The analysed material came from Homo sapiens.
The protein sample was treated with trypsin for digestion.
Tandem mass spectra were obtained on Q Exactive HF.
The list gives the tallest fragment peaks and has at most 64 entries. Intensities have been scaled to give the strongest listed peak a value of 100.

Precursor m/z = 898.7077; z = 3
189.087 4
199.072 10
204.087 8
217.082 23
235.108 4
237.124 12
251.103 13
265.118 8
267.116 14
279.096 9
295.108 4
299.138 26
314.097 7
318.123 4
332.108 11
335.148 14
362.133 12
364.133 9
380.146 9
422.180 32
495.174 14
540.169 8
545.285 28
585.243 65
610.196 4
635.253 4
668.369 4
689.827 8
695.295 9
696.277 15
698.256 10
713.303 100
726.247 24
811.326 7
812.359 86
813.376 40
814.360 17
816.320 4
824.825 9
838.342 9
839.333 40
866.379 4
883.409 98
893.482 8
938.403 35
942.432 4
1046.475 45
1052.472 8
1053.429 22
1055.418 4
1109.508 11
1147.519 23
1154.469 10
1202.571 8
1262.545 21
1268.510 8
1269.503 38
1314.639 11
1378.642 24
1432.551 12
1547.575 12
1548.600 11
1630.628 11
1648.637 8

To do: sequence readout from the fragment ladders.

Taking the precursor at m/z 898.7077 with its charge of 3+, we get a neutral mass of 2693.101 Da.

y series, reading in from the C-terminus, initial value water plus a proton (19.018):
y2 335.148: +316.130 = possibly C(+57.02) + R
y3 422.180: +87.032 = S
y4 585.243: +163.063 = Y
y5 713.303: +128.060 = Q
y6 812.359: +99.056 = V
y7 883.409: +71.050 = A
y8 1046.475: +163.066 = Y
y9 1147.519: +101.044 = T
y10 1262.545: +115.026 = D
Last y -> MH+ (whole peptide): 1431.56 = a gap of unknown composition

b ions in order from the N-terminus, measured from a proton (1.007):
b? 540.169: +539.162 = a gap of unknown composition
b? 726.247: +186.078 = W
b? 839.333: +113.086 = L/I
b? 938.403: +99.070 = V
b? 1053.429: +115.026 = D
b? 1154.469: +101.040 = T
b? 1269.503: +115.034 = D
b? 1432.551: +163.048 = Y
b? 1547.575: +115.024 = D
b? 1648.637: +101.062 = T

So far the sequence reads <gap 539.162>WLVDTDYDTYAVQYS<gap 316.130>, with masses in place of the unread parts. Read L as L or I.

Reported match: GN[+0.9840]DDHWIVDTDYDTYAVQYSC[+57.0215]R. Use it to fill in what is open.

- GN[+0.9840]DDH: calculated 539.161, observed 539.162
- C[+57.0215]R: calculated 316.132, observed 316.130
Peptide mass: 2693.098 Da (calculated).

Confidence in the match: fairly confident
Peak labels:
189.087  internal DT-CO
199.072  internal DT-H2O
217.082  internal DT
235.108  internal YA
237.124  internal TY-CO
251.103  internal YS
265.118  internal TY
279.096  internal DY
314.097  internal DTD-H2O
318.123  y2-NH3
332.108  internal DTD
335.148  y2
362.133  internal TDY-H2O
380.146  internal TDY
422.180  y3
495.174  internal DTDY
540.169  b5
585.243  y4
635.253  b11^2
695.295  y5-H2O
696.277  y5-NH3
698.256  a6
713.303  y5
726.247  b6
812.359  y6
816.320  b14-NH3^2
824.825  b14^2
839.333  b7
866.379  y7-NH3
883.409  y7
938.403  b8
1046.475  y8
1053.429  b9
1147.519  y9
1154.469  b10
1262.545  y10
1269.503  b11
1432.551  b12
1547.575  b13
1630.628  b14-H2O
1648.637  b14